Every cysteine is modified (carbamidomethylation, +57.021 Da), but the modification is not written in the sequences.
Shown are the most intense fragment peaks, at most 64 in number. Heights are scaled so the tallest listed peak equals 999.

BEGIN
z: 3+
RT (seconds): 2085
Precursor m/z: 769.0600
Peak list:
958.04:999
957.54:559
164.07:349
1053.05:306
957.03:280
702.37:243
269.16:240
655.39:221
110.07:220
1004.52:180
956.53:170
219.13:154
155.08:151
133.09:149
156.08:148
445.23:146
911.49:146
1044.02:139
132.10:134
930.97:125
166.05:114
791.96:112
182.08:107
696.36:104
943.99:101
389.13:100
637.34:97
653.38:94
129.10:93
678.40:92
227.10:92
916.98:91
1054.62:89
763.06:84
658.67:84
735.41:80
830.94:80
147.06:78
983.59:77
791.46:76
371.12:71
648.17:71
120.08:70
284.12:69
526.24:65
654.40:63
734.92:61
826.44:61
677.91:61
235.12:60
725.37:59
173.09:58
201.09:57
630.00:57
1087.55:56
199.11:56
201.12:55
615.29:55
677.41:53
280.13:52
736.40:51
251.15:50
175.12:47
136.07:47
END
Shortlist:
- (ac)-GTPGEGLGRCSHALIRGVPESL (very likely, 90%)
Formula: C97H161N31O32S | Calculated monoisotopic mass: 2304.1645 Da | Protein match: Putative hydrolase DDAH2 (DDAH2, O95865) | Protein positions: 2-23 | Measured neutral mass: 2304.158 Da
Interpreted peaks: H immonium at 110.07, y1 at 132.10, a2 at 173.09, b2 at 201.09, y2-H2O at 201.12, y2 at 219.13, b3-H2O at 280.13, int. PGE at 284.12, y4 at 445.23, y20³⁺ at 702.37, p-H2O³⁺ at 763.06, y15²⁺ at 826.44, y17²⁺ at 911.49, b18²⁺ at 930.97, y9 at 983.59, y19²⁺ at 1004.52, b20²⁺ at 1044.02, y20²⁺ at 1053.05, y10 at 1054.62, b21²⁺ at 1087.55

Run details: Sampled organism(s): Homo sapiens. Sample conditions: material: urine; clinical group: healthy; extract: endogenous peptide fraction (ultrafiltrate); fraction: fraction 7-9; method: LC-MS/MS, Q Exactive. Fragmentation used: HCD.